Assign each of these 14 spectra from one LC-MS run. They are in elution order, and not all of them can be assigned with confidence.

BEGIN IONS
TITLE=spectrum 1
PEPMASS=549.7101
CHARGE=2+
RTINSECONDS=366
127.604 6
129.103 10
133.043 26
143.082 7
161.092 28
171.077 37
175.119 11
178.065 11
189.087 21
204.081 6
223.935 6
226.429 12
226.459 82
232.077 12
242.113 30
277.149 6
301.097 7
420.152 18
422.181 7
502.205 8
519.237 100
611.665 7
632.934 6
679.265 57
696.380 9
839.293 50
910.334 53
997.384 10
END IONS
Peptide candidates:
1. TSAC(+57.02)C(+57.02)PSC(+57.02)R | 0.99
Elemental formula: C39H67N15O16S3
Monoisotopic mass: 1097.4052 Da
Matched intensity: 72%
Annotated peaks:
| m/z | ion |
|---|---|
| 519.24 | y4 |
| 679.27 | y5 |
| 910.33 | y7 |
| 839.29 | y6 |
| 171.08 | b2-H2O |
| 242.11 | b3-H2O |
| 161.09 | a2 |
| 133.04 | imm. C(cam) |
| 189.09 | b2 |
| 420.15 | b4 |
| 232.08 | int. AC(+57.02) |
| 175.12 | y1 |
| 502.21 | y4-NH3 |
| 422.18 | y3 |
| 204.08 | int. AC(+57.02)-CO |

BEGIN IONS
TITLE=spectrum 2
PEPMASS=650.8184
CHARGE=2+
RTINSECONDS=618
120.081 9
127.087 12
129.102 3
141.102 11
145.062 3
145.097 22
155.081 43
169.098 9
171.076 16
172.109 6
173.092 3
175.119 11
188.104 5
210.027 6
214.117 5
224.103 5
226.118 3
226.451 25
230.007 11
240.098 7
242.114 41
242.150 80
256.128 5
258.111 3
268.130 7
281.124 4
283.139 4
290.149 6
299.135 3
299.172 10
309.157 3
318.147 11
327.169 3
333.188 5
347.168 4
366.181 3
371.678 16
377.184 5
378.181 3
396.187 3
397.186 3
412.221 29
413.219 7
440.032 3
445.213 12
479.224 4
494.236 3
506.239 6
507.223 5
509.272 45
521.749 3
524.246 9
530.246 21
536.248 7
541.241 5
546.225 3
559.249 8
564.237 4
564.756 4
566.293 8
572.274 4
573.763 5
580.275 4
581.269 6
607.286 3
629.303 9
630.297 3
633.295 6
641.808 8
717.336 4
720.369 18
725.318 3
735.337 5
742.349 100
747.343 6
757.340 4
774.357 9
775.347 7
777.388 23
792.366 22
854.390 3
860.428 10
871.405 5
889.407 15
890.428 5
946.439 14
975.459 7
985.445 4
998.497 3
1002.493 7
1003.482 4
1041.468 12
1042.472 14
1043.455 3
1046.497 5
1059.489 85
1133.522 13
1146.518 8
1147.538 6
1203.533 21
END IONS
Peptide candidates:
1. ATAPAPGALC(+57.02)SER | 0.90
Elemental formula: C53H89N17O19S
Monoisotopic mass: 1299.6241 Da
Matched intensity: 28%
Annotated peaks:
| m/z | ion |
|---|---|
| 242.15 | int. GAL |
| 509.27 | b6 |
| 155.08 | b2-H2O |
| 412.22 | b5 |
| 792.37 | y7 |
| 145.10 | a2 |
| 445.21 | y8++ |
| 175.12 | y1 |
| 774.36 | y7-H2O |
| 641.81 | parent-H2O++ |
| 566.29 | b7 |
| 775.35 | y7-NH3 |
| 871.41 | y8-H2O |
| 717.34 | y6-H2O |
| 226.12 | b3-H2O |
| 173.09 | b2 |

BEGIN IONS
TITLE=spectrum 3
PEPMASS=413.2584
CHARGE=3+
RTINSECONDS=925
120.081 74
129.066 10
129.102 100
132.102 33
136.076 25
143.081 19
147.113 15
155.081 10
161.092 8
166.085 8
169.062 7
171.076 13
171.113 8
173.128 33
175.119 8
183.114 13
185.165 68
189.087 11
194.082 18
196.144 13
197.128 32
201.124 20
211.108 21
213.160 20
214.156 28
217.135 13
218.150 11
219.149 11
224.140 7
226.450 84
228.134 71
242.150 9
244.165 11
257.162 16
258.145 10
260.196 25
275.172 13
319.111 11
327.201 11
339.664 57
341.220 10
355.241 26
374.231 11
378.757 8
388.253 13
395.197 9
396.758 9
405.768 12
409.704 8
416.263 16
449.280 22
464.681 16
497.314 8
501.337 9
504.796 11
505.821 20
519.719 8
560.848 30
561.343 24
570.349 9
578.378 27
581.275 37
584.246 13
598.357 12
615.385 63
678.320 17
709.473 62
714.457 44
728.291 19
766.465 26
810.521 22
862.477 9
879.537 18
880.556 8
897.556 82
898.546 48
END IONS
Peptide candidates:
1. QVLAALLPVTGR | 0.65
2. VQLAALLPVTGR | 0.05
Annotated peaks for the leading candidate:
| m/z | ion |
|---|---|
| 897.56 | y9 |
| 228.13 | b2 |
| 709.47 | b7 |
| 449.28 | y9++ |
| 211.11 | b2-NH3 |
| 505.82 | y10++ |
| 879.54 | y9-H2O |
| 341.22 | b3 |
| 175.12 | y1 |
| 497.31 | y10-NH3++ |

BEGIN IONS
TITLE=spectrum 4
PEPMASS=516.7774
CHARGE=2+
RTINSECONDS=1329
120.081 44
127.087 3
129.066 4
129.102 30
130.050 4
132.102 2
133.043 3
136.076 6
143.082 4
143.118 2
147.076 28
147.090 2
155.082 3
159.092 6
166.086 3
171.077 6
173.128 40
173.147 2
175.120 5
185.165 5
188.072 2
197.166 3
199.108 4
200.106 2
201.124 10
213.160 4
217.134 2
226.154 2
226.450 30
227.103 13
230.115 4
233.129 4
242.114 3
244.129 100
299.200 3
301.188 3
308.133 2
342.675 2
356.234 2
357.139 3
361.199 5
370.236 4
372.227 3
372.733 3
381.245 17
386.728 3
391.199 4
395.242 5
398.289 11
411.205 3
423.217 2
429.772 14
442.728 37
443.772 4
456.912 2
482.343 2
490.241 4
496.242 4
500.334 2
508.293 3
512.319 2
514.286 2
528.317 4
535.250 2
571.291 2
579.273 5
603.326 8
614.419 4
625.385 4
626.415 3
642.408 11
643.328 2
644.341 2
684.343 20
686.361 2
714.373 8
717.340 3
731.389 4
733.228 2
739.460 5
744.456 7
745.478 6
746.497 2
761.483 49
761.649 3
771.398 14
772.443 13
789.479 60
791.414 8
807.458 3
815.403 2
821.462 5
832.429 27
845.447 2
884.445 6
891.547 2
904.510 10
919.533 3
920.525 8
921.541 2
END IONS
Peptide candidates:
1. TVTQLEWR | 0.90
Elemental formula: C46H73N13O14
Monoisotopic mass: 1031.5400 Da
Matched intensity: 13%
Annotated peaks:
| m/z | ion |
|---|---|
| 173.13 | a2 |
| 832.43 | y6 |
| 201.12 | b2 |
| 603.33 | y4 |
| 159.09 | imm. W |
| 361.20 | y2 |
| 175.12 | y1 |
| 731.39 | y5 |
| 490.24 | y3 |
| 815.40 | y6-NH3 |

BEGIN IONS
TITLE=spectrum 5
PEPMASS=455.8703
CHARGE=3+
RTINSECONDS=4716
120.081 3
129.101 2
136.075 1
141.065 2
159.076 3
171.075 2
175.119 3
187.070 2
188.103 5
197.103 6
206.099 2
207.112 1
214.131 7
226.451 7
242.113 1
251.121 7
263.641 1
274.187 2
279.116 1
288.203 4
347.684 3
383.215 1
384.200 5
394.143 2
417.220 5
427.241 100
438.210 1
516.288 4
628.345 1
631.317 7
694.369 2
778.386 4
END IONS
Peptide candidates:
1. GENEEM(+15.99)EKDLR | 0.90
Elemental formula: C53H88N16O24S
Monoisotopic mass: 1364.5878 Da
Matched intensity: 6%
Annotated peaks:
| m/z | ion |
|---|---|
| 288.20 | y2 |
| 159.08 | a2 |
| 175.12 | y1 |
| 187.07 | b2 |
Looks chimeric with: MFDVGGQR (2+, m/z 455.22): b2 279.12, b3 394.14, y4 417.22, y5 516.29, y6 631.32, y7 778.39

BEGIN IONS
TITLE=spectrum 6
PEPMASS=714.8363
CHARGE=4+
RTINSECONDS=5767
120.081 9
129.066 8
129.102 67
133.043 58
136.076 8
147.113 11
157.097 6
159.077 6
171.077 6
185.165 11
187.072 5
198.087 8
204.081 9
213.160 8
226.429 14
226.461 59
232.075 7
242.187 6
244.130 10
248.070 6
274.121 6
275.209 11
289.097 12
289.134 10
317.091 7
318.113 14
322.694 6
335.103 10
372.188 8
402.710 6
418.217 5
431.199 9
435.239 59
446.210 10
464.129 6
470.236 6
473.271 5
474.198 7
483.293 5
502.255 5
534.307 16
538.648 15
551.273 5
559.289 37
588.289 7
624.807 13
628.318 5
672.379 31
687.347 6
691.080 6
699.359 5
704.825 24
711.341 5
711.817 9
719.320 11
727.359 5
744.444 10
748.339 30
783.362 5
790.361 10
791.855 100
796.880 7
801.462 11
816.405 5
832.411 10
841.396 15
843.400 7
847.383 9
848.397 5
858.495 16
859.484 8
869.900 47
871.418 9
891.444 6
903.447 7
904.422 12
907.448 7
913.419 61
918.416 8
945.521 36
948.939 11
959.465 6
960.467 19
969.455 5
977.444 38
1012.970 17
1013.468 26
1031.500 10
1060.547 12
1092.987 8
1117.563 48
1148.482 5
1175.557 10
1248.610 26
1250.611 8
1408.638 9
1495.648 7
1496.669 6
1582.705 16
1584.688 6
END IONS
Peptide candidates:
1. IKDAMIC(+57.02)AGASGVSSC(+57.02)MGDSGGPLVC(+57.02)KK | 0.99
Elemental formula: C115H198N34O40S5
Monoisotopic mass: 2855.3108 Da
Matched intensity: 76%
Annotated peaks:
| m/z | ion |
|---|---|
| 791.86 | y15++ |
| 129.10 | y1-H2O |
| 913.42 | y18++ |
| 435.24 | y3 |
| 133.04 | imm. C(cam) |
| 1117.56 | y11 |
| 869.90 | y17++ |
| 977.44 | y20++ |
| 559.29 | b5 |
| 945.52 | y9 |
| 672.38 | b6 |
| 748.34 | y14++ |
| 1248.61 | y12 |
| 1013.47 | y21++ iso1 |
| 704.83 | y13++ |
| 960.47 | b9 |
| 1012.97 | y21++ |
| 1582.71 | y15 |
| 534.31 | y4 |
| 858.50 | y8 |
| 841.40 | y16++ |
| 318.11 | int. DAM |
| 624.81 | y12++ |
| 904.42 | y18-H2O++ |
| 1060.55 | y10 |
| 289.10 | int. C(+57.02)AG |
| 275.21 | y2 |
| 948.94 | y19++ |
| 185.17 | int. LV-CO |
| 147.11 | y1 |
| 801.46 | y7 |
| 1175.56 | b12 |
| 244.13 | int. KD |
| 832.41 | b7 |
| 335.10 | int. SSC(+57.02) |
| 744.44 | y6 |
| 446.21 | int. KDAM |
| 1031.50 | b10 |
| 289.13 | int. C(+57.02)K |
| 1408.64 | y13 |
| 204.08 | int. C(+57.02)A-CO |
| 431.20 | int. DAMI |
| 213.16 | int. LV |
| 129.07 | int. AG |
| 1092.99 | y22++ |
| 232.08 | int. C(+57.02)A |
| 903.45 | b8 |
| 317.09 | int. SSC(+57.02)-H2O |
| 588.29 | b12++ |
| 242.19 | b2 |
| 464.13 | int. C(+57.02)MGD |
| 248.07 | int. SC(+57.02) |
| 159.08 | int. AS |
| 274.12 | int. IC(+57.02) |
| 157.10 | int. GV |
| 187.07 | int. DA |
| 473.27 | y9++ |
| 418.22 | y3-NH3 |

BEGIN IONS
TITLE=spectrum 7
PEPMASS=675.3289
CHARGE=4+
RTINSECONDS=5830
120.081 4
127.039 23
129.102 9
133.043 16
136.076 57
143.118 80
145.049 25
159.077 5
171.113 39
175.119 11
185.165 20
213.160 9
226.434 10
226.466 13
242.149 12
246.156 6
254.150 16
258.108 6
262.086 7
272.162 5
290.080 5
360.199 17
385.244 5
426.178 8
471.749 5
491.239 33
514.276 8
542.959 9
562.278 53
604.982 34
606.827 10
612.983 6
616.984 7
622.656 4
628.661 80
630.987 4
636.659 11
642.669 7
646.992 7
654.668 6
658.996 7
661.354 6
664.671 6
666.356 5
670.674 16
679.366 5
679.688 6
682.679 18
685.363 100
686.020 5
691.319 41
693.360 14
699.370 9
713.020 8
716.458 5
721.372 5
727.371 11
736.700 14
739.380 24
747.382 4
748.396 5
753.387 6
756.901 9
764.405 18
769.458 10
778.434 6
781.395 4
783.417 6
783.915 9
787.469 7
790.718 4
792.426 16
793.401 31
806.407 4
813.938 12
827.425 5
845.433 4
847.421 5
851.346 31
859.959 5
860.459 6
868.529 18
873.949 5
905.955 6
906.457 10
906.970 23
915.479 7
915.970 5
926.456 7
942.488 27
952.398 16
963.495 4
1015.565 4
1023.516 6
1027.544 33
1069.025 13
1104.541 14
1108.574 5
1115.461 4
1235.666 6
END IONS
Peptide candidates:
1. GTLIIRDVKESDQGAYTC(+57.02)EAMNAR | 0.99
Elemental formula: C111H184N34O40S2
Monoisotopic mass: 2697.2850 Da
Matched intensity: 33%
Annotated peaks:
| m/z | ion |
|---|---|
| 136.08 | imm. Y |
| 562.28 | y5 |
| 691.32 | y6 |
| 491.24 | y4 |
| 851.35 | y7 |
| 868.53 | b8 |
| 360.20 | y3 |
| 952.40 | y8 |
| 792.43 | b15++ |
| 254.15 | b3-H2O |
| 133.04 | imm. C(cam) |
| 1104.54 | b20++ |
| 736.70 | b20+++ |
| 1069.03 | b19++ |
| 175.12 | y1 |
| 769.46 | b7 |
| 756.90 | b14++ |
| 783.92 | b15-NH3++ |
| 713.02 | b19+++ |
| 426.18 | y7++ |
| 915.48 | b17-H2O++ |
| 246.16 | y2 |
| 783.42 | b15-H2O++ |
| 748.40 | b14-NH3++ |
| 272.16 | b3 |
| 385.24 | b4 |
| 915.97 | b17-NH3++ |
| 159.08 | b2 |
| 847.42 | y22+++ |
| 873.95 | b16++ |
| 1115.46 | y9 |

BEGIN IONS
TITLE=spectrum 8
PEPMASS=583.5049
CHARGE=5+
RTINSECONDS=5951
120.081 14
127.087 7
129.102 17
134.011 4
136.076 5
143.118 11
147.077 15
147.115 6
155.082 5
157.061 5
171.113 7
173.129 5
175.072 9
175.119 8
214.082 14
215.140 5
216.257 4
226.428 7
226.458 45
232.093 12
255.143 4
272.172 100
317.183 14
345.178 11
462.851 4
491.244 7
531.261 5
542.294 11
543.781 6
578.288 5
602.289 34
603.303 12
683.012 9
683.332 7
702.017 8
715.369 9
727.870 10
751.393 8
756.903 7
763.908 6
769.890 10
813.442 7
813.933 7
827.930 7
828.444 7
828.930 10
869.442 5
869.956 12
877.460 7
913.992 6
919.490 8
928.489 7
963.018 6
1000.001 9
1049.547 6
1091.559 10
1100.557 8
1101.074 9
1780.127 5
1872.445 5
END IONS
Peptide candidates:
1. SSGIVSLGVGDRNIDRTELQTITNDPR | 0.90
Elemental formula: C120H205N39O45
Monoisotopic mass: 2912.4952 Da
Matched intensity: 42%
Annotated peaks:
| m/z | ion |
|---|---|
| 272.17 | y2 |
| 602.29 | y5 |
| 147.08 | a2 |
| 317.18 | a4 |
| 214.08 | b3-H2O |
| 232.09 | b3 |
| 345.18 | b4 |
| 1091.56 | b21-NH3++ |
| 175.07 | b2 |
| 715.37 | y6 |
| 175.12 | y1 |
| 827.93 | y14-NH3++ |
| 813.93 | b16++ |
| 1049.55 | b20++ |
| 157.06 | b2-H2O |
| 255.14 | y2-NH3 |

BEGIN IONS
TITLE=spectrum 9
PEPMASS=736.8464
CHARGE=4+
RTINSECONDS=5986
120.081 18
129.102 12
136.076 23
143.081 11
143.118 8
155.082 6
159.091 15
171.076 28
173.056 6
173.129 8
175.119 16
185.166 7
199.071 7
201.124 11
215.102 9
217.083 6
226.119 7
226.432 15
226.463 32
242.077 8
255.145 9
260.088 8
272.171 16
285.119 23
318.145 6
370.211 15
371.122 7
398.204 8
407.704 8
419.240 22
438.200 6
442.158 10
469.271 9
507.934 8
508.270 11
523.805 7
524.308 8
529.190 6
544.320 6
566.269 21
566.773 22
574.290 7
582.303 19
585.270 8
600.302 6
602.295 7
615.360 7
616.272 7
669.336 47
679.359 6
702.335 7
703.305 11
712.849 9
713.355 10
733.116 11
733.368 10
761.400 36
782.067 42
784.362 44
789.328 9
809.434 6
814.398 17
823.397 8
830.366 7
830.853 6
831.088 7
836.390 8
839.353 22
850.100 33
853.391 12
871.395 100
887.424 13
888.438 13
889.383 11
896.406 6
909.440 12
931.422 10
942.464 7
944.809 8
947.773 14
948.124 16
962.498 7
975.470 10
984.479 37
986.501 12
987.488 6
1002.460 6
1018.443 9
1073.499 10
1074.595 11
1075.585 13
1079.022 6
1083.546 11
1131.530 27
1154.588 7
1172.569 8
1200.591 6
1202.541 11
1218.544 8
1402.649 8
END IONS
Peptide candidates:
1. DGSEASLEWSSERQDIAVISDSYFPR | 0.99
Elemental formula: C127H190N34O47
Monoisotopic mass: 2943.3523 Da
Matched intensity: 36%
Annotated peaks:
| m/z | ion |
|---|---|
| 871.40 | y7 |
| 669.34 | y5 |
| 784.36 | y6 |
| 984.48 | y8 |
| 136.08 | imm. Y |
| 839.35 | b15++ |
| 419.24 | y3 |
| 582.30 | y4 |
| 120.08 | imm. F |
| 175.12 | y1 |
| 272.17 | y2 |
| 159.09 | imm. W |
| 853.39 | y7-H2O |
| 1083.55 | y9 |
| 442.16 | b5-H2O |
| 931.42 | b17++ |
| 789.33 | b8 |
| 255.15 | y2-NH3 |
| 242.08 | b3-H2O |
| 260.09 | b3 |
| 371.12 | b4-H2O |
| 1154.59 | y10 |
| 529.19 | b6-H2O |
| 173.06 | b2 |

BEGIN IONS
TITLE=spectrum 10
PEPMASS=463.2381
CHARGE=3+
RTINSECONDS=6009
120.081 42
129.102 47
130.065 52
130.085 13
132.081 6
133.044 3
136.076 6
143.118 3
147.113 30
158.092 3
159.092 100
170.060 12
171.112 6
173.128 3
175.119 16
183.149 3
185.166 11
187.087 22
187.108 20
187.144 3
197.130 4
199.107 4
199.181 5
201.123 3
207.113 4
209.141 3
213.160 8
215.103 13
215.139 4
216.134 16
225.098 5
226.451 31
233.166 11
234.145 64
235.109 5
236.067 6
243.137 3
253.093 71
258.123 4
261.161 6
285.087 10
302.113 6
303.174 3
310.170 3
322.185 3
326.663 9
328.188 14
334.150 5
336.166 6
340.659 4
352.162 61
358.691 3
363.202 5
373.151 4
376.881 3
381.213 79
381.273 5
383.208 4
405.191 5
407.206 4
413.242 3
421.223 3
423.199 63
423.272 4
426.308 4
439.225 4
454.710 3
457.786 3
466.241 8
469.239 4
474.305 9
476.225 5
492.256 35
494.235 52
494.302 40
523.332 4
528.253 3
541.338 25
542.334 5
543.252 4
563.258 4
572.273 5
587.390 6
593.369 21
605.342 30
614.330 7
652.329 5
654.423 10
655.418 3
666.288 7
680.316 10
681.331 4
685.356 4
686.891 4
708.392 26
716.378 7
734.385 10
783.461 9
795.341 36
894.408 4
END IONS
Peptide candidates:
1. DHVAAWDVIFSK | 0.99
Elemental formula: C65H94N16O18
Monoisotopic mass: 1386.6932 Da
Matched intensity: 66%
Annotated peaks:
| m/z | ion |
|---|---|
| 159.09 | imm. W |
| 381.21 | y3 |
| 253.09 | b2 |
| 234.15 | y2 |
| 423.20 | b4 |
| 352.16 | b3 |
| 494.24 | b5 |
| 129.10 | y1-H2O |
| 120.08 | imm. F |
| 494.30 | y4 |
| 795.34 | b7 |
| 147.11 | y1 |
| 708.39 | y6 |
| 593.37 | y5 |
| 187.11 | int. DV-CO |
| 216.13 | y2-H2O |
| 328.19 | int. DVI |
| 130.09 | y1-NH3 |
| 215.10 | int. DV |
| 185.17 | int. VI-CO |
| 233.17 | int. IF-CO |
| 680.32 | b6 |
| 466.24 | a5 |
| 213.16 | int. VI |
| 171.11 | int. VA |
| 261.16 | int. IF |
| 302.11 | int. WD |
| 363.20 | y3-H2O |
| 334.15 | b3-H2O |
| 405.19 | b4-H2O |
| 225.10 | a2 |
| 476.23 | b5-H2O |
| 235.11 | int. FS |
| 373.15 | int. AWD |
| 340.66 | b6++ |
| 207.11 | int. FS-CO |
| 894.41 | b8 |
| 258.12 | int. AW |
| 439.23 | y7-NH3++ |
| 143.12 | int. VA-CO |

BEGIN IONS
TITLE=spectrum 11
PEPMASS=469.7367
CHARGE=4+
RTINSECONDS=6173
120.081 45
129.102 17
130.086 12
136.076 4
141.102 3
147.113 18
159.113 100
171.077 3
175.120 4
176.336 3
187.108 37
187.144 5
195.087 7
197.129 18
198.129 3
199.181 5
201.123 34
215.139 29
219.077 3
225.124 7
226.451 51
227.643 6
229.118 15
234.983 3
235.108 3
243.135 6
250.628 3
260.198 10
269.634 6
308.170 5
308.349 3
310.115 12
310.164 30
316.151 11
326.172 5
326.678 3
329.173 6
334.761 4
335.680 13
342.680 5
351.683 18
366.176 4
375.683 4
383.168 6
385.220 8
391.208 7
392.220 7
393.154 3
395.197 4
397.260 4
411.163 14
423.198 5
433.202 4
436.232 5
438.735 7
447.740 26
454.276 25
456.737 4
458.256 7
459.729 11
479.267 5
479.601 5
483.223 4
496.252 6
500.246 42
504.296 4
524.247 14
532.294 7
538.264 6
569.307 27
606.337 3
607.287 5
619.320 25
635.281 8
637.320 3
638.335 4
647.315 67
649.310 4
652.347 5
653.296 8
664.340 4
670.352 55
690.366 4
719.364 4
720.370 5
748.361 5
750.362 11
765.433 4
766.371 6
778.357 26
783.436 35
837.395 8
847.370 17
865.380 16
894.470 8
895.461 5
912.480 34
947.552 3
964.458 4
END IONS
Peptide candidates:
1. DLRDFMSVELTDGHIK | 0.99
Elemental formula: C81H130N22O27S
Monoisotopic mass: 1874.9196 Da
Matched intensity: 73%
Annotated peaks:
| m/z | ion |
|---|---|
| 159.11 | int. SV-CO |
| 647.32 | b5 |
| 670.35 | y6 |
| 120.08 | imm. F |
| 500.25 | b4 |
| 187.11 | int. SV |
| 783.44 | y7 |
| 201.12 | a2 |
| 912.48 | y8 |
| 215.14 | int. LT |
| 569.31 | y5 |
| 447.74 | y8-H2O++ |
| 778.36 | b6 |
| 619.32 | a5 |
| 454.28 | y4 |
| 197.13 | int. LT-H2O |
| 147.11 | y1 |
| 847.37 | b7-H2O |
| 129.10 | y1-H2O |
| 865.38 | b7 |
| 229.12 | b2 |
| 411.16 | int. TDGH |
| 335.68 | y6++ |
| 310.12 | int. DGH |
| 130.09 | y1-NH3 |
| 316.15 | int. SVE |
| 750.36 | a6 |
| 260.20 | y2 |
| 385.22 | b3 |
| 837.40 | a7 |
| 894.47 | y8-H2O |
| 392.22 | y7++ |
| 195.09 | int. GH |
| 225.12 | int. EL-H2O |
| 227.64 | y4++ |
| 243.14 | int. EL |
| 187.14 | int. LT-CO |
| 895.46 | y8-NH3 |
| 423.20 | int. DGHI |
| 308.17 | int. GHI |
| 652.35 | y6-H2O |
| 397.26 | y3 |
| 964.46 | b8 |
| 765.43 | y7-H2O |
| 483.22 | b4-NH3 |
| 433.20 | b7++ |
| 250.63 | b4++ |
| 326.68 | y6-H2O++ |

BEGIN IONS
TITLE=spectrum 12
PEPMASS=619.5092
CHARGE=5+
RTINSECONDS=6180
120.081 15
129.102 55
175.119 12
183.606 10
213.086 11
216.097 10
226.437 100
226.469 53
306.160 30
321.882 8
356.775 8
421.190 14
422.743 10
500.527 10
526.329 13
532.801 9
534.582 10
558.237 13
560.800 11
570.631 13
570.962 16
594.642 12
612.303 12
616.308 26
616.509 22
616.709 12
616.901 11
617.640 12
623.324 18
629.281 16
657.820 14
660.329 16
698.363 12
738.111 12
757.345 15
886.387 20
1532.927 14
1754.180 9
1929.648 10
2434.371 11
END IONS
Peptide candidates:
1. KGQLVQKESMDTINHASQLVEQAHDMR | 0.90
Elemental formula: C128H213N41O44S2
Monoisotopic mass: 3092.5132 Da
Matched intensity: 26%
Annotated peaks:
| m/z | ion |
|---|---|
| 306.16 | y2 |
| 886.39 | y7 |
| 623.32 | b17+++ |
| 629.28 | y5 |
| 570.96 | b15+++ iso1 |
| 757.35 | y6 |
| 421.19 | y3 |
| 526.33 | b5 |
| 558.24 | y4 |
| 570.63 | b15+++ |
| 175.12 | y1 |

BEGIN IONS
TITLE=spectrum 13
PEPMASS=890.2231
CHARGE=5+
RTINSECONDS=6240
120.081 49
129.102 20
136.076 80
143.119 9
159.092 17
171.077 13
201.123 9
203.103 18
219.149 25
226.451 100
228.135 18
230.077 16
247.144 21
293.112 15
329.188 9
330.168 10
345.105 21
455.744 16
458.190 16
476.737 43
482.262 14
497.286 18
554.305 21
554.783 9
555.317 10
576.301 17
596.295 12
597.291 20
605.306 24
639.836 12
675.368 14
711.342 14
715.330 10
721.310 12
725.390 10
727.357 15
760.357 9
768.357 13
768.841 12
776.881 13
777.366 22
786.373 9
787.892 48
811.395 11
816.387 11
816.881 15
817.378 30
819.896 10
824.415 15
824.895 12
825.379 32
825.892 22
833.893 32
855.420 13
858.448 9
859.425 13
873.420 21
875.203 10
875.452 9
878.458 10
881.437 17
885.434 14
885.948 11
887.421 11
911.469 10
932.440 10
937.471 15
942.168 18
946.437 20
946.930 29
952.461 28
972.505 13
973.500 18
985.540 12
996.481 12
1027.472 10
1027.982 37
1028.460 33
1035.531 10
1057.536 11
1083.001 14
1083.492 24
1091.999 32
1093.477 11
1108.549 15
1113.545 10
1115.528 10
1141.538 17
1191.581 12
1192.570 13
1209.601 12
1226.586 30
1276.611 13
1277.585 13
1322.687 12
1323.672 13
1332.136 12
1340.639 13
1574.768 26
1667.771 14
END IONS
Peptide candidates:
1. FVSEIVDTVYEDGDSIQVGLVQYNSDPTDEFFLKDFSTK | 0.60
Annotated peaks:
| m/z | ion |
|---|---|
| 136.08 | imm. Y |
| 120.08 | imm. F |
| 787.89 | y13++ |
| 1574.77 | y13 |
| 219.15 | a2 |
| 873.42 | b8-H2O |
| 247.14 | b2 |
| 129.10 | y1-H2O |
| 597.29 | y5 |
| 576.30 | b5 |
| 159.09 | y3-H2O++ |
| 675.37 | b6 |
| 1083.00 | y18-NH3++ |
| 482.26 | y4 |
| 972.51 | b9-H2O |
| 985.54 | y8 |
| 330.17 | int. SEI |
| 1027.47 | y17++ |
| 725.39 | y6 |
| 329.19 | y8+++ |

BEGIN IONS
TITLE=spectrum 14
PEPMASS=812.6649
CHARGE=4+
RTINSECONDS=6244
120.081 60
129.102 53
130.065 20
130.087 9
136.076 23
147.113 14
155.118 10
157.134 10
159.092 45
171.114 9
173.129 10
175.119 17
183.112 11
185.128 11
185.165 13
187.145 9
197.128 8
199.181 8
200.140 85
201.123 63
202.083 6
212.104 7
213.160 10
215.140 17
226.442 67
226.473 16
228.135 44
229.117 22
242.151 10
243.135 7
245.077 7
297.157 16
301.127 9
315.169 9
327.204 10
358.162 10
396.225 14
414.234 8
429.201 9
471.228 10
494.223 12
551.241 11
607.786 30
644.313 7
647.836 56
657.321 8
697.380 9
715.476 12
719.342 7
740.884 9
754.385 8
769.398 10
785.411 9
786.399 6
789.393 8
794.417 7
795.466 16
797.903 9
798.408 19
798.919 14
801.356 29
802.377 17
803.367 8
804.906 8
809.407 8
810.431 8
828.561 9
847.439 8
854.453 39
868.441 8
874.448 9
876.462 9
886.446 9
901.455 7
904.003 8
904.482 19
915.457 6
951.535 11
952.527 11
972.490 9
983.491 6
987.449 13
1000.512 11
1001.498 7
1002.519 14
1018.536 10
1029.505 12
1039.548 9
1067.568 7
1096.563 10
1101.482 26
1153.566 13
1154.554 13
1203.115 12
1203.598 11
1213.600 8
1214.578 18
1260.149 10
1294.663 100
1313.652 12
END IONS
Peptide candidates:
1. NIPPFEGC(+57.02)IWNLVINSVPMDFARPVSFK | 0.90
Elemental formula: C151H227N37O39S2
Monoisotopic mass: 3246.6358 Da
Matched intensity: 38%
Annotated peaks:
| m/z | ion |
|---|---|
| 1294.66 | y11 |
| 200.14 | a2 |
| 120.08 | imm. F |
| 647.84 | y11++ |
| 129.10 | y1-H2O |
| 159.09 | imm. W |
| 228.14 | b2 |
| 854.45 | y15++ |
| 1214.58 | b10 |
| 297.16 | int. INS-H2O |
| 147.11 | y1 |
| 951.54 | y8 |
| 327.20 | int. NLV |
| 471.23 | int. PPFE |
| 130.09 | y1-NH3 |
| 797.90 | y14++ |
| 315.17 | int. INS |
| 697.38 | y12++ |
| 740.88 | y13++ |
| 414.23 | int. VINS |
| 789.39 | y14-NH3++ |

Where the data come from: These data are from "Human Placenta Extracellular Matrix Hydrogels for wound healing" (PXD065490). The sample derives from Homo sapiens. Experimental condition: material: decellularized placental extracellular matrix. The proteins were cleaved with trypsin. Instrument = Orbitrap Exploris 480.